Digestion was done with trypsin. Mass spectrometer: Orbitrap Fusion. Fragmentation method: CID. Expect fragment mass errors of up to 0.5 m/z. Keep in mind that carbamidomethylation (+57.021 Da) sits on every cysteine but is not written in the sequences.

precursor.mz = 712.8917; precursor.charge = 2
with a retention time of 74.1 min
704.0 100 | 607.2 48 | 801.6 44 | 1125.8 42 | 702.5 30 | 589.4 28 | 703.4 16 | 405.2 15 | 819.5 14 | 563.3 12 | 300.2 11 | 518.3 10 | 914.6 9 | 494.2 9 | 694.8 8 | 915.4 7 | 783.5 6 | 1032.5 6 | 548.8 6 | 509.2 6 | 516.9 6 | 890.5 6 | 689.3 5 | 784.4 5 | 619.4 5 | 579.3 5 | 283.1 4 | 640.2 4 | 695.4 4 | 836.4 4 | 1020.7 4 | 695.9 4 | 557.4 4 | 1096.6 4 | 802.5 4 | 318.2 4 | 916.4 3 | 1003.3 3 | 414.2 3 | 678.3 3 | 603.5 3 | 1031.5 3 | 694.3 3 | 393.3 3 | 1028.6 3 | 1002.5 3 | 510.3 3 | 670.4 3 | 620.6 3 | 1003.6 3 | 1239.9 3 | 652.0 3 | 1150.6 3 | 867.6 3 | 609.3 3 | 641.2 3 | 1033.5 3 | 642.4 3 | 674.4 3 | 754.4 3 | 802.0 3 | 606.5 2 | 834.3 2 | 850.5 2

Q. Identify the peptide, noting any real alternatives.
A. {"QGNPNIVIALSGNK": 0.99}

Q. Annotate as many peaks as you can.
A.
| m/z | ion |
|---|---|
| 318.2 | y3 |
| 405.2 | y4 |
| 518.3 | y5 |
| 589.4 | y6 |
| 702.5 | y7 |
| 801.6 | y8 |
| 914.6 | y9 |
| 1028.6 | y10 |
| 1125.8 | y11 |
| 563.3 | y11^2 |
| 1239.9 | y12 |
| 300.2 | b3 |
| 836.4 | b8 |
| 1020.7 | b10 |
| 783.5 | y8-H2O |
| 283.1 | b3-NH3 |
| 494.2 | b5-NH3 |
| 606.5 | b6-H2O |
| 607.2 | b6-NH3 |
| 819.5 | b8-NH3 |
| 890.5 | b9-NH3 |
| 1002.5 | b10-H2O |
| 704.0 | precursor-H2O^2 |
| 703.4 | y7 13C |

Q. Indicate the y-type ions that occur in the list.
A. y3, y4, y5, y6, y7, y8, y9, y10, y11 and y12.

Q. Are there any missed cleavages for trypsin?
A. No site was missed.

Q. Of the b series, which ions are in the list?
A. b3, b8 and b10.